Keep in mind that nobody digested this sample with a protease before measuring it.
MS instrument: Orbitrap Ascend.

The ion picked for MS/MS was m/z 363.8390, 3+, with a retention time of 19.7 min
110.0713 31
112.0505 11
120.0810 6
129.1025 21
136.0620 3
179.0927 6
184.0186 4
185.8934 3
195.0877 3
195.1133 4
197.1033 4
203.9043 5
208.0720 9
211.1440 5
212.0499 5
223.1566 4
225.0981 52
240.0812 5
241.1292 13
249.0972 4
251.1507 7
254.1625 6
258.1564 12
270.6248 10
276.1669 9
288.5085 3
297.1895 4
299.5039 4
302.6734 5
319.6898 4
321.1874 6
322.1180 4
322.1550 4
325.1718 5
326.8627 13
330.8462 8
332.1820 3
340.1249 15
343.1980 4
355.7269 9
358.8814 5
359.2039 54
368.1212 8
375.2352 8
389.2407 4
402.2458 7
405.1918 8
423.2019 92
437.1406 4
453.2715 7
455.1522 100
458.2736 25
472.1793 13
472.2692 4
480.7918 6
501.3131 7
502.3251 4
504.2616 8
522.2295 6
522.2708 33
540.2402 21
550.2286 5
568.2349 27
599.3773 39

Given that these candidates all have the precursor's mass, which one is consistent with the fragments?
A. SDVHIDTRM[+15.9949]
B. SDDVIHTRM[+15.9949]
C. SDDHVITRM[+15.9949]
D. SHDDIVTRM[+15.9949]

Choice D, SHDDIVTRM[+15.9949].

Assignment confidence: firm, 99%
Fragment ions:
m/z 455.1522: b4
m/z 423.2019: y3
m/z 359.2039: y3-CH4SO
m/z 225.0981: b2
m/z 522.2708: y4
m/z 110.0713: imm(H)
m/z 568.2349: b5
m/z 458.2736: y4-CH4SO
m/z 540.2402: a5
m/z 340.1249: b3
m/z 258.1564: y2-CH4SO
m/z 504.2616: y4-H2O
m/z 405.1918: y3-H2O
m/z 368.1212: HDD internal
m/z 550.2286: b5-H2O
m/z 197.1033: a2
m/z 437.1406: b4-H2O
m/z 322.1550: y2
m/z 322.1180: b3-H2O